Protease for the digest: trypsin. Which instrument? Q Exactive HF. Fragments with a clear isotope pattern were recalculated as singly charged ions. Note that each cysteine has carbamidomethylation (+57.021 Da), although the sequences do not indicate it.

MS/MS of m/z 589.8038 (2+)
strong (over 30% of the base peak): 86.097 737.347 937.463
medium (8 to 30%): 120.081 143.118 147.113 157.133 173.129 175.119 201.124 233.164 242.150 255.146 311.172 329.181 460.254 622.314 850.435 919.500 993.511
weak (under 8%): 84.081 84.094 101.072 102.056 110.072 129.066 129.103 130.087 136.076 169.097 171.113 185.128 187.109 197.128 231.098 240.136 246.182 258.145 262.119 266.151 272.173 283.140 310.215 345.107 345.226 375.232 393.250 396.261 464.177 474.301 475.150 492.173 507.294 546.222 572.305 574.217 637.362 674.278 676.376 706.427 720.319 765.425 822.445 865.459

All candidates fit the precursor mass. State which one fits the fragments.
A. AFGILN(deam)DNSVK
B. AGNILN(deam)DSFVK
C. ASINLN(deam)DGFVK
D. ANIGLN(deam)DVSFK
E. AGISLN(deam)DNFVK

Option E: AGISLN(deam)DNFVK. Series b and y, matched ions: 2 for A, 4 for B, 3 for C, 2 for D and 11 for E.

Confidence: 0.98
Assignments: 147.113 y1; 246.182 y2; 393.250 y3; 507.294 y4; 622.314 y5; 737.347 y6; 850.435 y7; 937.463 y8; 129.066 b2; 242.150 b3; 329.181 b4; 129.103 y1-H2O; 130.087 y1-NH3; 720.319 y6-NH3; 311.172 b4-H2O; 101.072 a2; 143.118 GI-CO internal; 171.113 GI internal; 173.129 IS-CO internal; 201.124 IS internal; 240.136 GIS-H2O internal; 258.145 GIS internal; 262.119 NF internal; 345.107 N(deam)DN internal; 492.173 N(deam)DNF internal; 84.081 K-NH3 immonium; 86.097 L/I immonium; 120.081 F immonium